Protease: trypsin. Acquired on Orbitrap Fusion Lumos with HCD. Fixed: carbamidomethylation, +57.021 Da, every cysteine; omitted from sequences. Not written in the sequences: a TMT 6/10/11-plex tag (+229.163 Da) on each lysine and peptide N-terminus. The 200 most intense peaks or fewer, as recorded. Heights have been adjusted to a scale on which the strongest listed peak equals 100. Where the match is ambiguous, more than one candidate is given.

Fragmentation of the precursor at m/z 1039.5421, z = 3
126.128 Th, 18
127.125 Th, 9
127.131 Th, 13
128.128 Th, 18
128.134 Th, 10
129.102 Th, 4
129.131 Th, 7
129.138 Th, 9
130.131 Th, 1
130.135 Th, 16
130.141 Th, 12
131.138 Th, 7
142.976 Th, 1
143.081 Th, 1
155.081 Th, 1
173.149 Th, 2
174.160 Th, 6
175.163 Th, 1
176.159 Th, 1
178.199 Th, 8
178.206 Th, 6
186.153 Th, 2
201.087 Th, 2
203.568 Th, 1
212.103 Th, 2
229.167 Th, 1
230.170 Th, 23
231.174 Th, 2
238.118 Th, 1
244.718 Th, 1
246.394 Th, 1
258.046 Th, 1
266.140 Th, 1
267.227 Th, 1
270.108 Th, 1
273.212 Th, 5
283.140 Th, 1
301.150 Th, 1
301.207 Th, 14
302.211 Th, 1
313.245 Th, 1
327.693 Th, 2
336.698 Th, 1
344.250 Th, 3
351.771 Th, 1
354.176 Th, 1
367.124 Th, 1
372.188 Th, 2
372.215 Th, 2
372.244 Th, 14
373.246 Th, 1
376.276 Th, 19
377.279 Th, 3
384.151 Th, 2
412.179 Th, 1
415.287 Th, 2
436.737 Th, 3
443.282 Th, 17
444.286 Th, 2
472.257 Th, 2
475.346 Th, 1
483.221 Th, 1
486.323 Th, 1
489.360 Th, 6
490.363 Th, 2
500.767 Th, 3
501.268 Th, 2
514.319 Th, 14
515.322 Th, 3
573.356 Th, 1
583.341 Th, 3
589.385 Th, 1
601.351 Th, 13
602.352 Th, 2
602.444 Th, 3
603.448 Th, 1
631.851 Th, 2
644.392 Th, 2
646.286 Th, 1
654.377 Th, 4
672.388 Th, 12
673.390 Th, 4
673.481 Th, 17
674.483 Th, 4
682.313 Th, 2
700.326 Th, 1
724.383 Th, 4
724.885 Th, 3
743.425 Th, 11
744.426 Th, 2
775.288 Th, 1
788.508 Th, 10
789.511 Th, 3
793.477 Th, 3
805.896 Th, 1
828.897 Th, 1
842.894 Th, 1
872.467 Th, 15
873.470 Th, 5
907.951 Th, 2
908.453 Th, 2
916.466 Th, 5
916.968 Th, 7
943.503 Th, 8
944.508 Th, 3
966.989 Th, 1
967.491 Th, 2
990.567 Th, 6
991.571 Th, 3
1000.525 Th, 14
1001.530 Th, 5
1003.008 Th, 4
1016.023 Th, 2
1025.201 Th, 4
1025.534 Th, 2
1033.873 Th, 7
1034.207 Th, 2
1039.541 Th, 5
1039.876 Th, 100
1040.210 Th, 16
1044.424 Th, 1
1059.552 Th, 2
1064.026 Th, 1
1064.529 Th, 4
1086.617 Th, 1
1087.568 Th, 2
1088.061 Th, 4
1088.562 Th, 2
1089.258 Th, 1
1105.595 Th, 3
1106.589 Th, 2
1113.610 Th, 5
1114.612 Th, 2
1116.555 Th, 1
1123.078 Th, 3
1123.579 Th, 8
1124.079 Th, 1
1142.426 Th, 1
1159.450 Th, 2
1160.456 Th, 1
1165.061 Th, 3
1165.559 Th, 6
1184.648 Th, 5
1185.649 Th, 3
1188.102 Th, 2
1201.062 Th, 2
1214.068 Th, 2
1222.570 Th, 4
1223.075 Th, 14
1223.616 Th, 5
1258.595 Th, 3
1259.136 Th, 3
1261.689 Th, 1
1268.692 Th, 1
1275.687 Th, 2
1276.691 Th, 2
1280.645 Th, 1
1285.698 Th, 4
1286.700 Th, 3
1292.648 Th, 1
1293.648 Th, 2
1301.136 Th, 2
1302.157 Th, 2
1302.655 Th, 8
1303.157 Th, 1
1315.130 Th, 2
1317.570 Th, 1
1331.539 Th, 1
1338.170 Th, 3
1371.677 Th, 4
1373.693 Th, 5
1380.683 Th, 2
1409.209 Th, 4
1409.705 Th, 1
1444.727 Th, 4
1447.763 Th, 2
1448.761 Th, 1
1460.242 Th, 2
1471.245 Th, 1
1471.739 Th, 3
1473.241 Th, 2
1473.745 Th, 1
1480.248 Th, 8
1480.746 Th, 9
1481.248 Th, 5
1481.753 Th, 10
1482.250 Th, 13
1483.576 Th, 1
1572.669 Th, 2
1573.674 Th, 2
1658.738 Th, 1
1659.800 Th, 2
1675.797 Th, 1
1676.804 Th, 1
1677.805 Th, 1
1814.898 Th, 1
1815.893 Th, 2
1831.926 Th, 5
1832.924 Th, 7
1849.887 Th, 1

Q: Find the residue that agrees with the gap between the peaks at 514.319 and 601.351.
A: With a residue mass of 87.032, serine (S) matches the gap of 87.032.

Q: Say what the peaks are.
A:
mz,ion
376.276,y1 +K
489.360,y2 +L
602.444,y3 +L
673.481,y4 +A
788.508,y5 +D
990.567,y7 +SD
1105.595,y8 +D
1261.689,y9 +R
1447.763,y11 +GE
724.383,y11^2
1831.926,y15
916.466,y15^2
966.989,y16^2 +T
1087.568,y19^2 +GIA
1123.078,y20^2 +A
1302.157,y24^2
301.207,b1 +A
372.244,b2 +A
443.282,b3 +A
514.319,b4 +A
601.351,b5 +S
672.388,b6 +A
743.425,b7 +A
872.467,b8 +E
943.503,b9 +A
1000.525,b10 +G
1113.610,b11 +I
1184.648,b12 +A
1285.698,b13 +T
1064.026,b21^2
1165.061,b23^2 +SD
1222.570,b24^2 +D
1814.898,y15-17
907.951,y15-17^2
1293.648,y24-17^2
583.341,b5-18
654.377,b6-18
1214.068,b24-17^2
273.212,a1
344.250,a2
415.287,a3
486.323,a4
573.356,a5
644.392,a6
1033.873,p-17^3
1039.541,p^3
143.081,AA internal
155.081,PG internal
201.087,AE internal
301.150,AAAS internal
230.170,intact tag
126.128,tag reporter
127.125,tag reporter
127.131,tag reporter
128.128,tag reporter
128.134,tag reporter
129.131,tag reporter
129.138,tag reporter
130.131,tag reporter
130.135,tag reporter
130.141,tag reporter
131.138,tag reporter
231.174,intact tag iso1
302.211,b1 iso1
373.246,b2 iso1
377.279,y1 iso1
444.286,b3 iso1
490.363,y2 iso1
515.322,b4 iso1
602.352,b5 iso1
603.448,y3 iso1
673.390,b6 iso1
674.483,y4 iso1
724.885,y11^2 iso1
744.426,b7 iso1
789.511,y5 iso1
873.470,b8 iso1
908.453,y15-17^2 iso1
916.968,y15^2 iso1
944.508,b9 iso1
967.491,y16^2 iso1
991.571,y7 iso1
1001.530,b10 iso1
1034.207,p-17^3 iso1
1106.589,y8 iso1
1114.612,b11 iso1
1123.579,y20^2 iso1
1124.079,y20^2 iso2
1165.559,b23^2 iso1
1185.649,b12 iso1
1286.700,b13 iso1
1448.761,y11 iso1
1815.893,y15-17 iso1
1832.924,y15 iso1

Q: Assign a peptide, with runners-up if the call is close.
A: AAAASAAEAGIATPGTEGERDSDDALLK
Est. probability: 99%

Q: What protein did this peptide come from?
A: Isoform Rpn10B of 26S proteasome non-ATPase regulatory subunit 4 (Psmd4, O35226-2), residues 238 to 265; number of other genes with the same peptide: 2.

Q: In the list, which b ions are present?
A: b1, b2, b3, b4, b5, b6, b7, b8, b9, b10, b11, b12, b13, b21, b23 and b24.

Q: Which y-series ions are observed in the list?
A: y1, y2, y3, y4, y5, y7, y8, y9, y11, y15, y16, y19, y20 and y24.